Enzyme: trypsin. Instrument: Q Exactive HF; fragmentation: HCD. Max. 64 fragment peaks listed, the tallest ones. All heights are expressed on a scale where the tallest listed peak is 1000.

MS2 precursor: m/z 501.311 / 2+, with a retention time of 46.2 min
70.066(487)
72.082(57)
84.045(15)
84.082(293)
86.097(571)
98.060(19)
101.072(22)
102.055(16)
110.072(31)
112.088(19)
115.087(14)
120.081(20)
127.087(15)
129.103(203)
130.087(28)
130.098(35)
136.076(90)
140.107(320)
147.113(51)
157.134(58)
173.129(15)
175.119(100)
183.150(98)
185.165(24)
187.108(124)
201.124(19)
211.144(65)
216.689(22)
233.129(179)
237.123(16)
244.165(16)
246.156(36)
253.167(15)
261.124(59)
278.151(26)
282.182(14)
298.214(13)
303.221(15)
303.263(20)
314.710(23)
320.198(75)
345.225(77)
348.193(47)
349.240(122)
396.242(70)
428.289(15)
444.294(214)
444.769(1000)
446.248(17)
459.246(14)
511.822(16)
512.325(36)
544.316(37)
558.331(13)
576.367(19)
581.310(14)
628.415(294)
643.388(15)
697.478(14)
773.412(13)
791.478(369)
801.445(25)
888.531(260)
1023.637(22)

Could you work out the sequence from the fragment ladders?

Precursor (2+) at m/z 501.311: neutral mass 1000.607 Da.

Reading from the C-terminal end, the y series starts at water plus a proton (19.018):
y1 175.119: +156.101 = R
y2 246.156: +71.037 = A
y3 345.225: +99.069 = V
y4 444.294: +99.069 = V
y 628.415: +184.121 = a gap, perhaps A + L/I
y 791.478: +163.063 = Y
y 888.531: +97.053 = P
Spacing between the final y ion and MH+: 113.08 = L/I

b series, reading in from the N-terminus, initial value a proton (1.007):
b2 211.144: +210.137 = a gap, perhaps L/I + P
b 558.331: +347.187 = residues left unassigned

That gives LPY[184.121]VVAR; these steps do not settle the rest. L = Leu or Ile.

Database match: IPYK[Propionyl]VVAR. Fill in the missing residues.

Gap 184.121 -> K[Propionyl] (184.121)
Total: 1000.607 Da calculated, 1000.607 Da from the precursor.

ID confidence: 0.90
Peak identities:
ion	m/z
y7^2	444.769
imm(L/I)	86.097
imm(P)	70.066
y6	791.478
y5	628.415
y7	888.531
y4	444.294
internal PY-28	233.129
y1	175.119
a2	183.150
imm(Y)	136.076
y3	345.225
b5-18^2	320.198
y6^2	396.242
b2	211.144
internal PY	261.124
imm(V)	72.082
internal YK[Propionyl]	348.193
internal PYK[Propionyl]V	544.316
y2	246.156
y5^2	314.710
imm(R-17)	112.088
b4	558.331